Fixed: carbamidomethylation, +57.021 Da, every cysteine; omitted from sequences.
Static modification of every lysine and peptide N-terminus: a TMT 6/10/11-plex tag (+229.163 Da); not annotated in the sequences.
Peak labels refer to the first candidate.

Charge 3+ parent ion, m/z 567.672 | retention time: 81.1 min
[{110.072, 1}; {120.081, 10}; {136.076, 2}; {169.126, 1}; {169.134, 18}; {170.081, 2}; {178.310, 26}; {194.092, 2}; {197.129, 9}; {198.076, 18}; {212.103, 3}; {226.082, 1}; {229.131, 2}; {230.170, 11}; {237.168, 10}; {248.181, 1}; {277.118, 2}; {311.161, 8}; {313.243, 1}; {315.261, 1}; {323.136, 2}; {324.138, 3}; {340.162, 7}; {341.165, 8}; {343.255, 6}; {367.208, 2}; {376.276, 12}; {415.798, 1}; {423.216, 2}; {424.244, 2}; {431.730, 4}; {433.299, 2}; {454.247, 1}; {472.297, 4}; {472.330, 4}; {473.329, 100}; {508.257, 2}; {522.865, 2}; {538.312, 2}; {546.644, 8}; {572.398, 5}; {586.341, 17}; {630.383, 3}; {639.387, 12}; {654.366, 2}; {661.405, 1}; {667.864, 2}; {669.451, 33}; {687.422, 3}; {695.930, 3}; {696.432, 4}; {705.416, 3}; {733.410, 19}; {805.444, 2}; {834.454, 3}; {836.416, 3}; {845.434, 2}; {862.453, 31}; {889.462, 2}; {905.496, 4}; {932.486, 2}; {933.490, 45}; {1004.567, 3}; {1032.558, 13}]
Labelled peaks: 376.276 is y1, 473.329 is y2, 237.168 is y2(2+), 572.398 is y3, 669.451 is y4, 343.255 is b1, 472.297 is b2, 586.341 is b3, 733.410 is b4, 862.453 is b5, 933.490 is b6, 1032.558 is b7, 845.434 is b5-NH3, 315.261 is a1, 705.416 is a4, 834.454 is a5, 905.496 is a6, 1004.567 is a7, 169.134 is internal VP-CO, 197.129 is internal VP, 277.118 is internal FE, 120.081 is imm(F), 230.170 is intact tag
Candidates:
- IENFEAVPVPK 99%
Elemental formula: C74[13C]8H131N15[15N]2O21
Monoisotopic mass: 1699.9915 Da
Explained intensity: 69%
Bonds covered: 10 of 10
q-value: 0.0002
Order not fixed by the main ion series: none

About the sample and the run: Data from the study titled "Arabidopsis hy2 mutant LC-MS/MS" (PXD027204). The sample comes from Arabidopsis thaliana. The study asks how the phytochromobilin synthase gene HY2 takes part in the salt stress response of Arabidopsis. Seedlings of wild type (Col-4) and the hy2 mutant were treated with 200 mM NaCl or water (mock) for 5 h. Proteins were compared by TMT6-labelled quantitative proteomics with peptide pre-fractionation. Experimental condition: strain: Col-4; material: seedlings; genotype: wild type; medium: half-strength Murashige and Skoog, 1% sucrose, agar; fraction: 5. The protease here was trypsin. How were the spectra acquired? On Orbitrap Fusion Lumos, using HCD.